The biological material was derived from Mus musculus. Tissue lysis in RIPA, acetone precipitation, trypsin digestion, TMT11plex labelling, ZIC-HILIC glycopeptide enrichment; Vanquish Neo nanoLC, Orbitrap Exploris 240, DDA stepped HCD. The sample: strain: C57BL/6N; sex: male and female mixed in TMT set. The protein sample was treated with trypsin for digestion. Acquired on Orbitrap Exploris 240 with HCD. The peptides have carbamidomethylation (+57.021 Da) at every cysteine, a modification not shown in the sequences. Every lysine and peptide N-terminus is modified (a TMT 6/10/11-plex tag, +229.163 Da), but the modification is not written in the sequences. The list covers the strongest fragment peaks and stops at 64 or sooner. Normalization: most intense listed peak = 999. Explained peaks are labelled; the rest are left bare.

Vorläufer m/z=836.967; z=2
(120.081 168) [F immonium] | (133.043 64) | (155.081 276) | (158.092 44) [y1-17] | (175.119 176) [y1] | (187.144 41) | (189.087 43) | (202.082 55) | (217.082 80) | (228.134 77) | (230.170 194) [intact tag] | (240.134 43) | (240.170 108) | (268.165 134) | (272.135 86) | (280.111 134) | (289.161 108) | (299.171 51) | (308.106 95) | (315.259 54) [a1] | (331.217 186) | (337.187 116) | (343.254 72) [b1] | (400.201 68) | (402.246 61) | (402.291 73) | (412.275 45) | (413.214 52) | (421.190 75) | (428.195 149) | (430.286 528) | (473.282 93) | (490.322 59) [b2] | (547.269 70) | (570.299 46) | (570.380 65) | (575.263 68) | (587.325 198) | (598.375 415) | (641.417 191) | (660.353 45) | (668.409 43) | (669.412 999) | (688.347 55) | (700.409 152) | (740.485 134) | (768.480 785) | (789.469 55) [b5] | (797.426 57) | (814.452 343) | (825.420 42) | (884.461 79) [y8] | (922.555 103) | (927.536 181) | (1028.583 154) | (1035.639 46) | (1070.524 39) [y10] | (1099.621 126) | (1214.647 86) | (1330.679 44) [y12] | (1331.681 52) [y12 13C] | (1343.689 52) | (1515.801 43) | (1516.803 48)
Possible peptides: {"IFIADAFTATAFR": "70%"}
Observed mass: 1671.919 Da